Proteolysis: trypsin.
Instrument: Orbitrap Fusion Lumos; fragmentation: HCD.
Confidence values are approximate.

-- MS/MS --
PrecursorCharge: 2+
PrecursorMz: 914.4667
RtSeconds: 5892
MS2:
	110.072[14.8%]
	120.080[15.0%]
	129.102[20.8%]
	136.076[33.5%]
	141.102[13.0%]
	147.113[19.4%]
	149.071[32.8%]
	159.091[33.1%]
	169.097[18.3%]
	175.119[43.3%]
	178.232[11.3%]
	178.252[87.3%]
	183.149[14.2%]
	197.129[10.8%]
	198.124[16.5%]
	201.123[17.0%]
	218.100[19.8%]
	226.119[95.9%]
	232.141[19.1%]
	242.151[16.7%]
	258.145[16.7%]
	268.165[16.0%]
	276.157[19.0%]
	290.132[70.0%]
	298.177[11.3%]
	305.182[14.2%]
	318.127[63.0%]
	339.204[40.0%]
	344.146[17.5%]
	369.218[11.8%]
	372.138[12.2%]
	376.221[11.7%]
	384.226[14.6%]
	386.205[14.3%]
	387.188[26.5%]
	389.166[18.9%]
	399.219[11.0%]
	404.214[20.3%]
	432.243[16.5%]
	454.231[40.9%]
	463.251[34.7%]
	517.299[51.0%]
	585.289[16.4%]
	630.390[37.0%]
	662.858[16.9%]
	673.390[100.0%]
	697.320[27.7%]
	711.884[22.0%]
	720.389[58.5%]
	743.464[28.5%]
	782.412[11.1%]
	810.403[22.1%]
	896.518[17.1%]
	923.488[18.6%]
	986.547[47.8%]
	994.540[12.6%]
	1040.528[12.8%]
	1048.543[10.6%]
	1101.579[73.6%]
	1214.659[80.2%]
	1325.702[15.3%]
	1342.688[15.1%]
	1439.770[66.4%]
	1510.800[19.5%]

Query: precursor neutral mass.
The calculation (m/z − 1.00728) × 2 returns 1826.919 Da.

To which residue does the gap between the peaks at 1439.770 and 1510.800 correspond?
The gap comes to 71.030. The residue that fits is alanine (A), residue mass 71.037.

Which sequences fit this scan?
WMAPQLDAGDIILQEK - 99%

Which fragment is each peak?
129.102 [y1-H2O]; 141.102 [int. AP-CO]; 147.113 [y1]; 159.091 [immonium W]; 169.097 [int. AP]; 198.124 [int. PQ-CO]; 226.119 [int. PQ]; 242.151 [int. QL]; 258.145 [y2-H2O]; 276.157 [y2]; 290.132 [a2]; 318.127 [b2]; 339.204 [int. PQL]; 386.205 [y3-H2O]; 387.188 [y3-NH3]; 389.166 [b3]; 404.214 [y3]; 454.231 [int. PQLD]; 517.299 [y4]; 630.390 [y5]; 662.858 [y12-H2O++]; 711.884 [y13-NH3++]; 720.389 [y13++]; 743.464 [y6]; 986.547 [y9]; 1101.579 [y10]; 1214.659 [y11]; 1325.702 [y12-NH3]; 1439.770 [y13]; 1510.800 [y14]

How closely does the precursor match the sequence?
The computed m/z is 914.4691; the error is therefore -2.6 ppm.

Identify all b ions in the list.
b2 and b3.

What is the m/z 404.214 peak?
The peak at m/z 404.214 belongs to y3, i.e. the last 3 residues (QEK), charge 1+.

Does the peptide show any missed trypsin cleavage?
No.